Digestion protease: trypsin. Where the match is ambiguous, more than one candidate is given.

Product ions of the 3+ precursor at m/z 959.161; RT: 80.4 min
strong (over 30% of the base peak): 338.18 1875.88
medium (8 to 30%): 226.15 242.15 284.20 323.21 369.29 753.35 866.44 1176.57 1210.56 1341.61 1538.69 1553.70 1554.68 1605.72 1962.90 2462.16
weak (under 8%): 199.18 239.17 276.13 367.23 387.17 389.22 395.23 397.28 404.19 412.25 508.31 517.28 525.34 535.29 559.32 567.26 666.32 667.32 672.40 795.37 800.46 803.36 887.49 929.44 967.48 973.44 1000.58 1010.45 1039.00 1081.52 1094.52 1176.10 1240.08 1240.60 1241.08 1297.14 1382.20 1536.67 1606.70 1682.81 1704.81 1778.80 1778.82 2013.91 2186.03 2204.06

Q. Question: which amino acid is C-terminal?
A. R = arginine.

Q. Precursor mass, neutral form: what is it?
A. 2874.461 Da, found by subtracting 1.00728 from the m/z and multiplying the difference by 3.

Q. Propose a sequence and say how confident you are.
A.
1. IGLIQFQLSPPKPDMENTISVNDYR | 0.99

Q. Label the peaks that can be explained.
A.
int PK: 226.15
int IQ: 242.15
int QF: 276.13
b3: 284.20
int PPK: 323.21
y2: 338.18
a4: 369.29
int IQF: 389.22
int LSPP: 395.23
b4: 397.28
int QFQ: 404.19
int GLIQ: 412.25
b5-NH3: 508.31
int IQFQ: 517.28
b5: 525.34
int PPKPD: 535.29
y4: 567.26
y5: 666.32
b6: 672.40
y6: 753.35
b7: 800.46
y7: 866.44
y16-H2O++: 929.44
y8: 967.48
y17-NH3++: 973.44
b9: 1000.58
y9: 1081.52
y10: 1210.56
y21++: 1240.08
y11: 1341.61
y13-NH3: 1536.67
y13: 1553.70
y15: 1778.82
y16: 1875.88
y17: 1962.90
y19-H2O: 2186.03
y19: 2204.06
y21-NH3: 2462.16

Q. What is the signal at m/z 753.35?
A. mz=753.35; ion=y6; description=the last 6 residues (SVNDYR), charge 1+

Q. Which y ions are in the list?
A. y2, y4, y5, y6, y7, y8, y9, y10, y11, y13, y15, y16, y17, y19 and y21.